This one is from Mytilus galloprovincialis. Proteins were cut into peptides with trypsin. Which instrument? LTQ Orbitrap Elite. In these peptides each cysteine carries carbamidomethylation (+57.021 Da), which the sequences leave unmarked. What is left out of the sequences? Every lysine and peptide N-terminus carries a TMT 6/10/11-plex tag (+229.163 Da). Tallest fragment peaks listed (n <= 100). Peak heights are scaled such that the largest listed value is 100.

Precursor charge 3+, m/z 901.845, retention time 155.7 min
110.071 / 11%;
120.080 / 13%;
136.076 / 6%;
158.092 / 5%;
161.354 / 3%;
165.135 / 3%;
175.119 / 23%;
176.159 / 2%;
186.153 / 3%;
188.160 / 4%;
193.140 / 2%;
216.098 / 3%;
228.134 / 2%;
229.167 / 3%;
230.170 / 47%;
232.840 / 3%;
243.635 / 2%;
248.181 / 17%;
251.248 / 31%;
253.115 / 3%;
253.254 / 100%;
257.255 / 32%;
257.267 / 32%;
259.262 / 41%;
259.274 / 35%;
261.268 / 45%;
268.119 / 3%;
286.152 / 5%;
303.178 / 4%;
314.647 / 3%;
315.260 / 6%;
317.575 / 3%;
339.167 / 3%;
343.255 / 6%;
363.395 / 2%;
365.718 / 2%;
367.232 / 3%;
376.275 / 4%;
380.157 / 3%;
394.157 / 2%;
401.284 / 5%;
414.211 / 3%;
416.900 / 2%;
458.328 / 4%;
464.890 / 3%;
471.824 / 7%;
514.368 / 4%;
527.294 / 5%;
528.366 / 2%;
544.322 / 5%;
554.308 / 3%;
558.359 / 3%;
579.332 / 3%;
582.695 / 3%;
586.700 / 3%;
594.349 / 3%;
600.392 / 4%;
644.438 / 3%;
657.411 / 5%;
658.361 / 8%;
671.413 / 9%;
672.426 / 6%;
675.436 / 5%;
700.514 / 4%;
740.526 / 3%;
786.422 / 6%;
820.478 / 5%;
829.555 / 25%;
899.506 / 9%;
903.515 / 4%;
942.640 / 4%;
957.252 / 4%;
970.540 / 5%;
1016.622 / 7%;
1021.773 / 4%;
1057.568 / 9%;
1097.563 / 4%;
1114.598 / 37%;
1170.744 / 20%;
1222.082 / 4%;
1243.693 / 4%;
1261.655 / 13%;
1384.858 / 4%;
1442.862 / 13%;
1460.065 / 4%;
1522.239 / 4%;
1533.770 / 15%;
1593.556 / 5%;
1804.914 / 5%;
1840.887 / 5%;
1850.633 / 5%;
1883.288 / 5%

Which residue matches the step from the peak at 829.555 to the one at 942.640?
Gap 113.085: leucine or isoleucine (L/I), residue mass 113.084.

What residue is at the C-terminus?
Arginine, R.

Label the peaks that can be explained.
m/z 120.080: imm(F)
m/z 158.092: y1-NH3
m/z 175.119: y1
m/z 216.098: GSA internal
m/z 230.170: cleaved tag
m/z 286.152: y2-NH3
m/z 303.178: y2
m/z 315.260: a1
m/z 343.255: b1
m/z 414.211: y3-NH3
m/z 471.824: b4²⁺
m/z 527.294: y4-NH3
m/z 528.366: b5²⁺
m/z 544.322: y4
m/z 600.392: KEI internal
m/z 658.361: y5
m/z 671.413: b8²⁺
m/z 700.514: b2
m/z 786.422: y6
m/z 829.555: b3
m/z 899.506: y7
m/z 942.640: b4
m/z 970.540: y8
m/z 1057.568: y9
m/z 1097.563: y10-NH3
m/z 1114.598: y10
m/z 1170.744: b6
m/z 1261.655: y11
m/z 1442.862: b9
m/z 1533.770: y14

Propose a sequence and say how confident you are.
LKEIIDGNTFGSALQNLQQR (prob. 0.99)

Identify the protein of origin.
Eukaryotic translation initiation factor 3 subunit E (MGAL_10B018328, A0A8B6E095), residues 193 to 212.